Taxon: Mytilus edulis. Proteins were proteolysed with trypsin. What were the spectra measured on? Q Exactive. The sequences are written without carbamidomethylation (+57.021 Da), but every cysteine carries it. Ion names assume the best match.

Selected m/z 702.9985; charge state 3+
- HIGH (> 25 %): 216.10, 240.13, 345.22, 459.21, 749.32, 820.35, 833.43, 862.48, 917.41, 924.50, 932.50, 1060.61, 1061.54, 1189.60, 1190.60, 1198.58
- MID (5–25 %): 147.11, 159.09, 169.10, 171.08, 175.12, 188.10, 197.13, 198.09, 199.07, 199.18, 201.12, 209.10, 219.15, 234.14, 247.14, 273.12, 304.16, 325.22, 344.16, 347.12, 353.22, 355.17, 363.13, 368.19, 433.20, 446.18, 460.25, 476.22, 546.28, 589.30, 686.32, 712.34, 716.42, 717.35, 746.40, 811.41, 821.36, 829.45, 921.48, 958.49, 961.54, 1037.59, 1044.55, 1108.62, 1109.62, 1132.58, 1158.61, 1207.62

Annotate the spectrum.
mz,ion
175.12,y1
188.10,a2
198.09,b2-H2O
199.07,b2-NH3
216.10,b2
345.22,y3
363.13,b3
459.21,y8^2
460.25,y4
476.22,b4
589.30,b5
717.35,b6
749.32,y6
820.35,y7
917.41,y8

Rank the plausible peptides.
TNM(ox)LLQLDGSTPACEDIGR
Certainty: 0.99

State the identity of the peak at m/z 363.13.
The ion b3 gives the peak at m/z 363.13; it corresponds to the first 3 residues (TNM), charge 1+.

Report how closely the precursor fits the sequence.
Against the calculated m/z of 702.9980, the error is +0.7 ppm.

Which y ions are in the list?
y1, y3, y4, y6, y7 and y8.